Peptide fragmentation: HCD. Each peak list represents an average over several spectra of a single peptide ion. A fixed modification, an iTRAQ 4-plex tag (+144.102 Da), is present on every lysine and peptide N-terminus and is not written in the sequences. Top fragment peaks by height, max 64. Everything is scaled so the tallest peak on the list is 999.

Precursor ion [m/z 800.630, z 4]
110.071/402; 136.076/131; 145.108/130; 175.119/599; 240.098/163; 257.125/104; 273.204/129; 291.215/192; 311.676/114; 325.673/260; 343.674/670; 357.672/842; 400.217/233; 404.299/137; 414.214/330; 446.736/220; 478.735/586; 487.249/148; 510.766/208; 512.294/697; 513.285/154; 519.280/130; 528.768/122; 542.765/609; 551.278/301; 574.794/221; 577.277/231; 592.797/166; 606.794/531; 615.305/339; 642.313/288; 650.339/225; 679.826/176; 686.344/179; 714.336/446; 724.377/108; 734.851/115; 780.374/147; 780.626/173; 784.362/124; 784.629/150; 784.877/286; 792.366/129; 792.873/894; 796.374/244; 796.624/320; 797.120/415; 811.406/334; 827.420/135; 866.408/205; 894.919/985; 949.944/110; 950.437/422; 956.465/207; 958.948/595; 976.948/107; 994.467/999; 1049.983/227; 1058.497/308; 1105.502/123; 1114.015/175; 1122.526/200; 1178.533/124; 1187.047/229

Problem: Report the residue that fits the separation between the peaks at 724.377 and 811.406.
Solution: The two peaks differ by 87.029; this matches serine (S), residue mass 87.032.

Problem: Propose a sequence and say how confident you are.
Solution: GVM(ox)EHLEQQAQGFPEEFRDSPDVTHR
How sure: 99%
Could also be: nothing close

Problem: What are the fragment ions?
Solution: immonium H at 110.071, cleaved tag at 145.108, y1+ at 175.119, QQ internal at 257.125, a2+ at 273.204, b5++ at 357.672, b6++ at 414.214, b7++ at 478.735, y4+ at 512.294, b4-CH4SO+ at 513.285, b8++ at 542.765, b4+ at 577.277, b9++ at 606.794, y10++ at 615.305, b10++ at 642.313, b5-CH4SO+ at 650.339, y11++ at 679.826, a5+ at 686.344, b5+ at 714.336, y6+ at 724.377, b12++ at 734.851, y13-NH3++ at 784.362, p-CH4SO++++ at 784.629, p-CH4SO++++ 13C at 784.877, y13++ at 792.873, p-NH3++++ at 796.374, p-NH3++++ 13C at 796.624, y7+ at 811.406, b6+ at 827.420, y14++ at 866.408, y15++ at 894.919, y16-H2O++ at 949.944, y16-NH3++ at 950.437, b7+ at 956.465, y16++ at 958.948, b16-H2O++ at 976.948, y17++ at 994.467, y18-NH3++ at 1049.983, y18++ at 1058.497, y19-NH3++ at 1114.015, y19++ at 1122.526, y20-NH3++ at 1178.533, y20++ at 1187.047